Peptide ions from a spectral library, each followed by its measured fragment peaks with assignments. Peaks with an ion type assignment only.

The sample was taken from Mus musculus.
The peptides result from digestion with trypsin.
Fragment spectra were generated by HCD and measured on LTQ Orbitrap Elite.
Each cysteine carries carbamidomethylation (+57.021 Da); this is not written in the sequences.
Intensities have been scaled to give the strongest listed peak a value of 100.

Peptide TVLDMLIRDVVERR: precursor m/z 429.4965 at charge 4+
166.114: 6 <y2++>; 173.129: 59 <a2>; 175.119: 6 <y1>; 183.113: 3 <b2-H2O>; 185.165: 2 <int VL-CO>; 201.124: 16 <b2>; 213.160: 1 <int VL>; 229.119: 5 <int LD>; 329.704: 21 <y5++>; 465.268: 1 <y7++>;
467.927: 12 <y11+++>; 505.621: 100 <y12+++>; 513.297: 2 <y8-NH3++>; 521.810: 2 <y8++>; 538.644: 9 <y13+++>; 542.305: 1 <y4-NH3>; 569.840: 3 <y9-NH3++>; 578.351: 4 <y9++>; 634.865: 1 <y10-H2O++>; 635.359: 5 <y10-NH3++>;
643.872: 6 <y10++>; 692.377: 2 <y11-H2O++>; 692.874: 8 <b12++>; 701.385: 11 <y11++>; 757.927: 1 <y12++>
Chance of being right: 0.99

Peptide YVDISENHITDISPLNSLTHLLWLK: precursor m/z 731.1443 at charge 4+
129.102: 17 <y1-H2O>; 136.076: 74 <immonium Y>; 147.113: 10 <y1>; 159.092: 6 <immonium W>; 173.128: 5 <int IS-CO>; 201.123: 16 <int IS>; 235.144: 100 <a2>; 260.197: 7 <y2>; 263.140: 27 <b2>; 378.167: 19 <b3>;
446.277: 7 <y3>; 717.926: 23 <y12++>; 761.444: 9 <y13++>; 809.507: 6 <y6>; 811.103: 19 <y21+++>; 811.438: 33 <y21+++ iso1>; 848.796: 8 <y22+++>; 887.142: 60 <y23+++>; 920.166: 11 <y24+++>; 926.016: 11 <y16++>;
1110.658: 6 <y9>; 1224.710: 10 <y10>; 1434.834: 5 <y12>
Chance of being right: 0.90

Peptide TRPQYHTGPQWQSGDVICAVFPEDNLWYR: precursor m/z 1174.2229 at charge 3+
175.120: 7 <y1>; 241.131: 14 <b2-NH3>; 258.157: 12 <b2>; 331.146: 5 <int CAV>; 524.260: 5 <y3>; 546.761: 8 <y8++>; 583.789: 10 <b10++>; 584.291: 12 <b10++ iso1>; 618.334: 5 <a5>; 646.330: 8 <b5>;
676.828: 7 <b11++>; 677.331: 8 <b11++ iso1>; 740.859: 17 <b12++>; 741.361: 19 <b12++ iso1>; 751.389: 21 <y5>; 775.869: 5 <b13-NH3++>; 783.389: 17 <b6>; 861.392: 7 <b15-H2O++>; 861.891: 10 <b15-NH3++>; 866.417: 12 <y6>;
870.399: 44 <b15++>; 870.899: 70 <b15++ iso1>; 884.435: 13 <b7>; 911.428: 6 <b16-NH3++>; 919.932: 23 <b16++>; 920.434: 39 <b16++ iso1>; 941.456: 8 <b8>; 967.971: 5 <b17-NH3++>; 976.477: 14 <b17++>; 976.977: 26 <b17++ iso1>;
995.464: 6 <y7>; 1056.489: 8 <b18++>; 1092.007: 13 <b19++>; 1092.509: 100 <y8>; 1133.032: 6 <b20-NH3++>; 1141.539: 11 <b20++>; 1142.041: 28 <b20++ iso1>; 1166.568: 9 <b10>; 1168.558: 6 <precursor-NH3+++>; 1239.578: 39 <y9>;
1240.582: 47 <y9 iso1>; 1338.646: 18 <y10>; 1409.685: 13 <y11>; 1410.684: 14 <y11 iso1>; 1569.710: 19 <y12>; 1570.714: 27 <y12 iso1>; 1682.789: 8 <y13>; 1683.797: 11 <y13 iso1>
Chance of being right: 0.99